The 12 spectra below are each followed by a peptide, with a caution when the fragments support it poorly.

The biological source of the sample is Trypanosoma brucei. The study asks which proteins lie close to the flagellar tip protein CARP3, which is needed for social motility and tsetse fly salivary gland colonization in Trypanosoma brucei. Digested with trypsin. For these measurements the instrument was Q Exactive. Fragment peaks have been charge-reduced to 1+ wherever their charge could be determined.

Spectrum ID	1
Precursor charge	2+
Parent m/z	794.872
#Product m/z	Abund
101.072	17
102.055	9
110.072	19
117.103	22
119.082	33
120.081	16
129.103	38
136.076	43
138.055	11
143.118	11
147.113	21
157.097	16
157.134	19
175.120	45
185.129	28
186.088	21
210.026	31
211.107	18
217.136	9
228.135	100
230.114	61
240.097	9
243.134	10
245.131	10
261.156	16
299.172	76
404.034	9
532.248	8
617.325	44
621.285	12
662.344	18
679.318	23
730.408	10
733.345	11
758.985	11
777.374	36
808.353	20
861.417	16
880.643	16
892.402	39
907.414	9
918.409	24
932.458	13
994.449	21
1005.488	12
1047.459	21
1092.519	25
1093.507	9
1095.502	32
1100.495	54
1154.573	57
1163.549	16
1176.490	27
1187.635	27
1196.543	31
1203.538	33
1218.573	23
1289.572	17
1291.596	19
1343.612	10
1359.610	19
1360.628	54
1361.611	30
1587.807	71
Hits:
1. TQYTTSVEFGGQDR (fairly high)
Peak annotations: 101.07 (Q immonium) | 102.06 (E immonium) | 120.08 (F immonium) | 136.08 (Y immonium) | 175.12 (y1) | 230.11 (b2) | 532.25 (y5) | 679.32 (y6) | 808.35 (y7) | 892.40 (b8-H2O) | 907.41 (y8) | 994.45 (y9) | 1095.50 (y10) | 1196.54 (y11) | 1359.61 (y12)

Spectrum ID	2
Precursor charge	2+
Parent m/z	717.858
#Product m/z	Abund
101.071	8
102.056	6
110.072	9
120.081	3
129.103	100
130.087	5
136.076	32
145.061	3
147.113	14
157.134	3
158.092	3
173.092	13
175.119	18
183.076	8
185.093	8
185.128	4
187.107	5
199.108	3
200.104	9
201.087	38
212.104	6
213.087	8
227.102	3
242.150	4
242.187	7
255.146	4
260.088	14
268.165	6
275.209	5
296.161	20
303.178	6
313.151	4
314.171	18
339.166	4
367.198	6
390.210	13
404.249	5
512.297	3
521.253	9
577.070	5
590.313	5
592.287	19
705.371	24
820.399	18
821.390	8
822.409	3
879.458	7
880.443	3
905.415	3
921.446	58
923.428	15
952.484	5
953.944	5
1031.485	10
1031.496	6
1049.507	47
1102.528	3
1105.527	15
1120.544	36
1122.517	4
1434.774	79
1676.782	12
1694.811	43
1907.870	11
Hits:
1. EALAQTDLAMSQR via the M+1 peak (high)
Peak annotations: 101.07 (Q immonium) | 102.06 (a1) | 157.13 (AL-CO internal) | 158.09 (y1-NH3) | 173.09 (a2) | 175.12 (y1) | 183.08 (b2-H2O) | 185.13 (AL internal) | 200.10 (AQ internal) | 201.09 (b2) | 296.16 (b3-H2O) | 303.18 (y2) | 314.17 (b3) | 367.20 (b4-H2O) | 390.21 (y3) | 521.25 (y4) | 592.29 (y5) | 705.37 (y6) | 820.40 (y7) | 921.45 (y8) | 1031.50 (y9-H2O) | 1049.51 (y9) | 1102.53 (y10-H2O) | 1120.54 (y10)

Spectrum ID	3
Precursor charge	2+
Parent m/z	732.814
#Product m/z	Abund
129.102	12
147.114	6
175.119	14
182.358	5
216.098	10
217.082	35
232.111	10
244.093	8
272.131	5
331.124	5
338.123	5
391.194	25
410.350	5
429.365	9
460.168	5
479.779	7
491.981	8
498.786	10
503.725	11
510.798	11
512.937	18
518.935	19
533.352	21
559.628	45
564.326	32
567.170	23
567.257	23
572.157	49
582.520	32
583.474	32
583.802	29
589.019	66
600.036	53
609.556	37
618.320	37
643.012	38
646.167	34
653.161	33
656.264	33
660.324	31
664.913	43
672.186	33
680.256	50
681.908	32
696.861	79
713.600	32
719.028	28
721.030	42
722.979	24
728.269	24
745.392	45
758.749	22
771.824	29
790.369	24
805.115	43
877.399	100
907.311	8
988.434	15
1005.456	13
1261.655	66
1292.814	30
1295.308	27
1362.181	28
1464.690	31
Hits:
1. TDNEQSGN[+0.9840]NLSER (high)
Peak annotations: 175.12 (y1) | 217.08 (b2) | 331.12 (b3) | 391.19 (y3) | 460.17 (b4) | 618.32 (y5) | 790.37 (y7) | 877.40 (y8) | 988.43 (y9-NH3) | 1005.46 (y9)

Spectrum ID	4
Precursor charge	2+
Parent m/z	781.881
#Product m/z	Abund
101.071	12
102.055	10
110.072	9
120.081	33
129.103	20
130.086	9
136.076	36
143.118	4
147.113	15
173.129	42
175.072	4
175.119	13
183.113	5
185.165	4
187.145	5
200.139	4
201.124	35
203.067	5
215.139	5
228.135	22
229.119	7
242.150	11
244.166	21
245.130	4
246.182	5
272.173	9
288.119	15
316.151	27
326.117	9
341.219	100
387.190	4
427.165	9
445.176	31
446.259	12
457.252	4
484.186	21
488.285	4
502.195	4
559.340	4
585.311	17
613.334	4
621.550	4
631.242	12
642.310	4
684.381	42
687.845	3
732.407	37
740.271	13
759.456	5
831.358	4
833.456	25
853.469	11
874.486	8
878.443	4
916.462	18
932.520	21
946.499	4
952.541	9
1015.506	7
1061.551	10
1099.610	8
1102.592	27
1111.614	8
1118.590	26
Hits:
1. C[+39.9949]TVTGEVTPFFPPK (medium)
Peak annotations: 102.06 (E immonium) | 120.08 (F immonium) | 129.10 (y1-H2O) | 130.09 (y1-NH3) | 147.11 (y1) | 173.13 (TV-CO internal) | 183.11 (TV-H2O internal) | 201.12 (TV internal) | 229.12 (EV internal) | 244.17 (y2) | 245.13 (PF internal) | 288.12 (TGE internal) | 326.12 (b3-H2O) | 341.22 (y3) | 387.19 (VTGE internal) | 427.17 (b4-H2O) | 445.18 (b4) | 484.19 (b5-H2O) | 488.29 (y4) | 502.20 (b5) | 631.24 (b6) | 732.41 (y6) | 831.36 (b8) | 833.46 (y7) | 932.52 (y8) | 1118.59 (y10)

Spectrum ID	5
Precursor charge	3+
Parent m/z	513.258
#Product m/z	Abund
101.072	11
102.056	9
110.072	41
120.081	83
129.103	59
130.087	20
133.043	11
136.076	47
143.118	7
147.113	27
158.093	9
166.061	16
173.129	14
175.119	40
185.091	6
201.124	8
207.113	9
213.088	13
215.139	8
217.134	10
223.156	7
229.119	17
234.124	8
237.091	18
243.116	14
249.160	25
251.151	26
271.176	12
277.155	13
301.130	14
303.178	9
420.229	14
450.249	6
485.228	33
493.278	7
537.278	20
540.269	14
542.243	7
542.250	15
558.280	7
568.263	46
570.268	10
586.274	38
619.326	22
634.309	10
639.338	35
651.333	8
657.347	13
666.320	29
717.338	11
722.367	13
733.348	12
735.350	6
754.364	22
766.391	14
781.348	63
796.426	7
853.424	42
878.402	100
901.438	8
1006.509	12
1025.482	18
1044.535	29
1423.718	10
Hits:
1. [+27.9949]-RYHTVSFAQC[+57.0215]IK (fairly high)
Peak annotations: 101.07 (Q immonium) | 110.07 (H immonium) | 120.08 (F immonium) | 129.10 (y1-H2O) | 130.09 (y1-NH3) | 133.04 (C(cam) immonium) | 136.08 (Y immonium) | 147.11 (y1) | 243.12 (b3^2+) | 420.23 (y3) | 485.23 (b3) | 558.28 (a4) | 568.26 (b4-H2O) | 586.27 (b4) | 619.33 (y5) | 754.36 (b6-H2O) | 766.39 (y6) | 853.42 (y7) | 901.44 (b7-H2O)

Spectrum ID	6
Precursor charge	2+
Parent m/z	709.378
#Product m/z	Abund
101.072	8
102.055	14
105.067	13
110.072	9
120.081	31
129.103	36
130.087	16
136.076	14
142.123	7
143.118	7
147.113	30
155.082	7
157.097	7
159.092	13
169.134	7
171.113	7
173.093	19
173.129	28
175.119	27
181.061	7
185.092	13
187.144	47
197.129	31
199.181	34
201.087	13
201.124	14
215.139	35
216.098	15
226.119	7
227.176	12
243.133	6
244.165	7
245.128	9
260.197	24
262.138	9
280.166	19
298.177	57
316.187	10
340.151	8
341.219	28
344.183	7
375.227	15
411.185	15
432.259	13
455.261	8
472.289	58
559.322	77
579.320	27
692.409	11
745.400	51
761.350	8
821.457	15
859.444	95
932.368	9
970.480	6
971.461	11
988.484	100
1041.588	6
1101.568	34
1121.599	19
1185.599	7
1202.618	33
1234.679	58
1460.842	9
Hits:
1. LTTLENWSPSLR via the M+1 peak (high)
Peak annotations: 102.06 (E immonium) | 157.10 (SP-CO internal) | 159.09 (W immonium) | 173.13 (SL-CO internal) | 175.12 (y1) | 185.09 (SP internal) | 187.14 (a2) | 197.13 (b2-H2O) | 201.12 (SL internal) | 215.14 (b2) | 243.13 (LE internal) | 298.18 (b3-H2O) | 316.19 (b3) | 344.18 (TLE internal) | 455.26 (y4-NH3) | 472.29 (y4) | 559.32 (y5) | 745.40 (y6) | 859.44 (y7) | 970.48 (y8-H2O) | 971.46 (y8-NH3) | 988.48 (y8) | 1101.57 (y9) | 1185.60 (y10-NH3) | 1202.62 (y10)

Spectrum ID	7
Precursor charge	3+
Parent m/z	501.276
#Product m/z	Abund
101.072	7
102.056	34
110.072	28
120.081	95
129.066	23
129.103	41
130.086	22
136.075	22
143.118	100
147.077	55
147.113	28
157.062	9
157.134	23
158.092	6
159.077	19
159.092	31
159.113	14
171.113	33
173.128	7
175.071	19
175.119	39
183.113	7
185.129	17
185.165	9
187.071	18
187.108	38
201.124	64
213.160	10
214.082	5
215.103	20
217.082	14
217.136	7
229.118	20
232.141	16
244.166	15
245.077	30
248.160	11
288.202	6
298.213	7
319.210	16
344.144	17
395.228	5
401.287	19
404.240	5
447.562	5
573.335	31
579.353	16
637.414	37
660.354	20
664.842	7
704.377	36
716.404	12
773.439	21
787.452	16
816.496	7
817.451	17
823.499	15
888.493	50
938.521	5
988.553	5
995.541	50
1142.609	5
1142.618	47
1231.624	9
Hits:
1. GLVDEVTAHALFTK via the M+1 peak (high)
Peak annotations: 102.06 (E immonium) | 110.07 (H immonium) | 120.08 (F immonium) | 129.10 (y1-H2O) | 130.09 (y1-NH3) | 143.12 (a2) | 147.11 (y1) | 171.11 (b2) | 248.16 (y2) | 344.14 (VDE internal) | 395.23 (y3) | 579.35 (y5) | 716.40 (y6) | 787.45 (y7) | 888.49 (y8) | 1231.62 (y11)

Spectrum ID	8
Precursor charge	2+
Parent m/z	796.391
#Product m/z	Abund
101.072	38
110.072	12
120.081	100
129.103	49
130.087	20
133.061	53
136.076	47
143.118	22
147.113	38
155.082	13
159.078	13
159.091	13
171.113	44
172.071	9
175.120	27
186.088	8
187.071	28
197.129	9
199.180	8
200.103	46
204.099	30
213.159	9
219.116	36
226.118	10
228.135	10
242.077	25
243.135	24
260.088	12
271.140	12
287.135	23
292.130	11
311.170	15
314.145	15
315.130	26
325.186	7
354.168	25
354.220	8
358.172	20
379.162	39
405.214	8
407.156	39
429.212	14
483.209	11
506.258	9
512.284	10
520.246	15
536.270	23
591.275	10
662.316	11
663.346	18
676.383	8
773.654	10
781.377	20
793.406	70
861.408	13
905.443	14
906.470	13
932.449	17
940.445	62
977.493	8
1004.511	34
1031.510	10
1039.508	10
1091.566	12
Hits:
1. DSGFIAAQAAVASAQAN (high)
Peak annotations: 101.07 (Q immonium) | 120.08 (F immonium) | 133.06 (y1) | 186.09 (y2-H2O) | 187.07 (y2-NH3) | 204.10 (y2) | 242.08 (b3-H2O) | 260.09 (b3) | 271.14 (AAQ internal) | 287.14 (SAQ internal) | 292.13 (SGF internal) | 314.15 (y3-H2O) | 315.13 (y3-NH3) | 358.17 (ASAQ internal) | 379.16 (a4) | 405.21 (SGFI internal) | 407.16 (b4) | 520.25 (b5) | 591.28 (b6) | 662.32 (b7) | 861.41 (b9) | 932.45 (b10) | 1031.51 (b11)

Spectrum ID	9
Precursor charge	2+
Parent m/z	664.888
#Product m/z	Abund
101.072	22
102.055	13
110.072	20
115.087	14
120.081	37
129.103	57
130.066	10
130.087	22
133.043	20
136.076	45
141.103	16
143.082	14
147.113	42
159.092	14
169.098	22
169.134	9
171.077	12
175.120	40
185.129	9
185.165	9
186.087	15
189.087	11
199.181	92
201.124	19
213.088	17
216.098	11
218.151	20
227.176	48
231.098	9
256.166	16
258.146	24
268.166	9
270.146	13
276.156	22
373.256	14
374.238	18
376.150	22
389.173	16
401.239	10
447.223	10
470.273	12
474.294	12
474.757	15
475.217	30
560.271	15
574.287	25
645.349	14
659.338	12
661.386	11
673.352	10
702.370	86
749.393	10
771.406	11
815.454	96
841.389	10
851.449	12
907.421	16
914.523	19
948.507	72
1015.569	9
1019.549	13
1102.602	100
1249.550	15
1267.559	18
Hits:
1. IISTVIGWQK[+27.9949]R (fairly high)
Peak annotations: 101.07 (Q immonium) | 159.09 (W immonium) | 175.12 (y1) | 199.18 (a2) | 227.18 (b2) | 401.24 (ISTV internal) | 645.35 (y4) | 702.37 (y5) | 815.45 (y6) | 914.52 (y7) | 1015.57 (y8) | 1102.60 (y9)

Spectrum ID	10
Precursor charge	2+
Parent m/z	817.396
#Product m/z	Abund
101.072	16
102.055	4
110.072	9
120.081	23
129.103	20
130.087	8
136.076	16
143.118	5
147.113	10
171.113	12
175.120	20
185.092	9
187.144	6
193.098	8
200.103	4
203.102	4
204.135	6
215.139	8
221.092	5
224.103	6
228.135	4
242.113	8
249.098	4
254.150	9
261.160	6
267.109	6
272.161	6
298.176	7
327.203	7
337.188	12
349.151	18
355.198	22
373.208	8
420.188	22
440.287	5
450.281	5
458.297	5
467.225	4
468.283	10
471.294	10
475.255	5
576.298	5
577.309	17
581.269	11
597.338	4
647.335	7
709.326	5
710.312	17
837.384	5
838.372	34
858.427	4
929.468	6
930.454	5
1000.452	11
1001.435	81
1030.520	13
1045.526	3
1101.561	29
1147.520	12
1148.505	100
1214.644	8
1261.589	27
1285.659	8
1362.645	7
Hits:
1. LGTTLFYQENYQ[+0.9840]R (fairly high)
Peak annotations: 101.07 (Q immonium) | 102.06 (E immonium) | 120.08 (F immonium) | 136.08 (Y immonium) | 143.12 (a2) | 171.11 (b2) | 175.12 (y1) | 185.09 (TT-H2O internal) | 187.14 (TL-CO internal) | 203.10 (TT internal) | 215.14 (TL internal) | 254.15 (b3-H2O) | 261.16 (LF internal) | 272.16 (b3) | 355.20 (b4-H2O) | 373.21 (b4) | 467.23 (y3) | 468.28 (b5-H2O) | 581.27 (y4) | 710.31 (y5) | 838.37 (y6) | 1001.44 (y7) | 1148.51 (y8) | 1261.59 (y9) | 1362.65 (y10)

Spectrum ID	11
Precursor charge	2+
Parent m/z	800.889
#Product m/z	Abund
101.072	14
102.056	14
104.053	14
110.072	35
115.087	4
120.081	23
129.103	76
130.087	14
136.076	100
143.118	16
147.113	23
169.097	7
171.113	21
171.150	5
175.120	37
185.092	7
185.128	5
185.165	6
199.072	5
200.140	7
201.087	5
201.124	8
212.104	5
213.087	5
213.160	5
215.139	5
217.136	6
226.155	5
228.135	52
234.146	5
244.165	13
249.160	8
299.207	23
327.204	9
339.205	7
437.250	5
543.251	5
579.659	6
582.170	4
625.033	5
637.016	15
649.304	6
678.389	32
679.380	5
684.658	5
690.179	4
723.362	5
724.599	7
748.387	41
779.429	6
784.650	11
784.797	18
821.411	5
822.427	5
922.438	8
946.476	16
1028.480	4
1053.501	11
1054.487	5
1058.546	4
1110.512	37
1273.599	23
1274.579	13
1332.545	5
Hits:
1. AVGVYGGGC[+57.0215]TPGTYLK via the M+1 peak (fairly high)
Peak annotations: 129.10 (y1-H2O) | 130.09 (y1-NH3) | 136.08 (Y immonium) | 143.12 (a2) | 147.11 (y1) | 171.11 (b2) | 200.14 (a3) | 228.14 (b3) | 299.21 (a4) | 327.20 (b4) | 678.39 (y6) | 779.43 (y7) | 922.44 (y8-NH3) | 1053.50 (y10) | 1110.51 (y11) | 1273.60 (y12)

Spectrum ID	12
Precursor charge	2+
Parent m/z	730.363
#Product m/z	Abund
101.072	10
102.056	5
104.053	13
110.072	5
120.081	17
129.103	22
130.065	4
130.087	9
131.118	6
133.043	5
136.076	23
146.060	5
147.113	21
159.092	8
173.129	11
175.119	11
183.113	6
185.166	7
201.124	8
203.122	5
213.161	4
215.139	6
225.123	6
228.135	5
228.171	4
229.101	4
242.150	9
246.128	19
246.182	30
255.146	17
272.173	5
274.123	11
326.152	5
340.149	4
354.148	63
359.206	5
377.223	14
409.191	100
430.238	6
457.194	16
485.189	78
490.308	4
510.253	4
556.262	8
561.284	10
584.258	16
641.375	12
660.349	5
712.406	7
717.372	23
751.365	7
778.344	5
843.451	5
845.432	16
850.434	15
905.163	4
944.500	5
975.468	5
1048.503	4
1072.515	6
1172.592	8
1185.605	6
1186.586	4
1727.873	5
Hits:
1. C[+57.0215]ILNDMAPQQLR via the M+1 peak (medium)
Peak annotations: 101.07 (Q immonium) | 104.05 (M immonium) | 133.04 (a1) | 175.12 (y1) | 246.13 (a2) | 274.12 (b2) | 359.21 (a3) | 641.38 (y5) | 712.41 (y6) | 843.45 (y7) | 1072.52 (y9) | 1185.61 (y10)